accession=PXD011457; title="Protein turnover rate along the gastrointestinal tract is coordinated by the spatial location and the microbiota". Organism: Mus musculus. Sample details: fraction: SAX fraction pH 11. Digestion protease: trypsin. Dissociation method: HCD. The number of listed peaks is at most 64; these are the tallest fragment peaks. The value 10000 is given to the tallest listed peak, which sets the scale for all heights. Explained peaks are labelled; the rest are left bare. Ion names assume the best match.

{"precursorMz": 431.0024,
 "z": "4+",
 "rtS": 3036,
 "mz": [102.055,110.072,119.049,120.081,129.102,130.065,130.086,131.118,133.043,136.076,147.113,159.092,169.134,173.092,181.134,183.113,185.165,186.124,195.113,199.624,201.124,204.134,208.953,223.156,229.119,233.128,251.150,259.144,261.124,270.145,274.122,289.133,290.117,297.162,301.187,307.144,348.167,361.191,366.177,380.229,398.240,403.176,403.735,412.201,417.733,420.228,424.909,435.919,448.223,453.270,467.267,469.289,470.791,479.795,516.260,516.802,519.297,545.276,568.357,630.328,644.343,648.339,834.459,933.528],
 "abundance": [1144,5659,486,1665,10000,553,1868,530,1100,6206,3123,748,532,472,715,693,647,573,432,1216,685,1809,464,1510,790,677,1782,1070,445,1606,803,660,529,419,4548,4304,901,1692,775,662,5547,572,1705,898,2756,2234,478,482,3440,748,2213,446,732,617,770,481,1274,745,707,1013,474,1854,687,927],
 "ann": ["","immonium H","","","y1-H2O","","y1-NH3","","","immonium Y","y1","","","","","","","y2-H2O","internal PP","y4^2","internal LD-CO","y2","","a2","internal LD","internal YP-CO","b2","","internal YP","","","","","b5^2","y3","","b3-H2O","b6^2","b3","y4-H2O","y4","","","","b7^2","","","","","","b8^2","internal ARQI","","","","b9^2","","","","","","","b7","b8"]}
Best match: HLDARQIVVKYPPGK (0.99)
Modified residues: none
Theoretical neutral mass: 1719.9784 Da
Bond coverage: 11 of 14
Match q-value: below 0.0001
Taxon: Mus musculus
Residues whose order the peaks leave open: H1-L2, A4-R5, K10-Y11
Apparently also in the isolation window: KMSTPVEVLC[Carbamidomethyl]K (3+), giving y2 307.14, y3 420.23, b4 448.22, y4 519.30, b5 545.28, b6 644.34, y5 648.34